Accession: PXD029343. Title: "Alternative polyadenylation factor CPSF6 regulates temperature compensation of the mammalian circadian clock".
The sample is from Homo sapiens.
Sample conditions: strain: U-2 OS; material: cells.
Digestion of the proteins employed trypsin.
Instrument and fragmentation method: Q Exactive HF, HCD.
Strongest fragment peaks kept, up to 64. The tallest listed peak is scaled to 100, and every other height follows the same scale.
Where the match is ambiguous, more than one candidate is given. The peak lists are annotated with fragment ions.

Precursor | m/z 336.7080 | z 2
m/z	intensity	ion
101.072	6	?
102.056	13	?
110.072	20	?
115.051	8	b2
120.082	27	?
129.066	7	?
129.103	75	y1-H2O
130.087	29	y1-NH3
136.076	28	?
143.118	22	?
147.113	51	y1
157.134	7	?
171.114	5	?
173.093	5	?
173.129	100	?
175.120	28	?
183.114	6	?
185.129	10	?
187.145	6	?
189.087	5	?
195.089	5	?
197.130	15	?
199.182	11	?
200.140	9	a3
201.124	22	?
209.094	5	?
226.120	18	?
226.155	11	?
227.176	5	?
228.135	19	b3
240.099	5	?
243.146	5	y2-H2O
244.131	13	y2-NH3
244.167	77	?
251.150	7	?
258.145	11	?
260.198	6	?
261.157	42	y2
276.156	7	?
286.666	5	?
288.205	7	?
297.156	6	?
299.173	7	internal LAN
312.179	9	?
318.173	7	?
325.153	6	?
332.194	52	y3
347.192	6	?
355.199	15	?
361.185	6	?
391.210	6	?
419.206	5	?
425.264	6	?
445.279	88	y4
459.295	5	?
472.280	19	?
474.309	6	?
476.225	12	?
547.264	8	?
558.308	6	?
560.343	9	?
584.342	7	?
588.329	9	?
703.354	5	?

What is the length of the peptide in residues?
Its length is 7 residues.

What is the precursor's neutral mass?
The value is 671.401 Da, the product of (m/z − 1.00728) and 2.

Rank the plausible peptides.
GGILANK [very likely, 95%]

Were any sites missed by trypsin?
There are none.

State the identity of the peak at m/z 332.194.
The ion at m/z 332.194 is y3, corresponding to the last 3 residues (ANK), charge 1+.

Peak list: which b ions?
b2 and b3.